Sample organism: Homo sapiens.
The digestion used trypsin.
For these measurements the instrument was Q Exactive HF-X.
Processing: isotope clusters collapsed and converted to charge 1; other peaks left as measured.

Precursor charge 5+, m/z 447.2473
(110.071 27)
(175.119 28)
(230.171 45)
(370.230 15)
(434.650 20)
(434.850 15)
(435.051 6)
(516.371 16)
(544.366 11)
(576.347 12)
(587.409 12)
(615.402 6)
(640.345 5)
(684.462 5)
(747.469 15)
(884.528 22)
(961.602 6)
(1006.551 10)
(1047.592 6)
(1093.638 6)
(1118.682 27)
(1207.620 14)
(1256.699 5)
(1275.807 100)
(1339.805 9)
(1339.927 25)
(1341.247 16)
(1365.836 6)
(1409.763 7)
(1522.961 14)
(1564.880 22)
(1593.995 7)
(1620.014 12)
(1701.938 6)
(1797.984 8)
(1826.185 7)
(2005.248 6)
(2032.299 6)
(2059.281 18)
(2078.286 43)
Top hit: (tmt)-GM(ox)PHK(tmt)C(cam)YHGK(tmt)TGR
Chance of being right: 0.99
Elemental formula: C88[13C]12H161N26[15N]3O24S2
Calculated monoisotopic mass: 2231.2024 Da
Precursor error: -1.0 ppm
Cleavages seen: 7 of 12
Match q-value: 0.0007
Taxon: Homo sapiens
Neutral mass: 2231.200 Da
Interpreted peaks:
- intact tag, 230.17
- y1, 175.12
- Imm-H, 110.07
- y6, 884.53
- y9, 1564.88
- b2-CH4SO, 370.23
- y5, 747.47
- y8, 1207.62
- y7, 1047.59
- b5-CH4SO, 961.60
- y10, 1701.94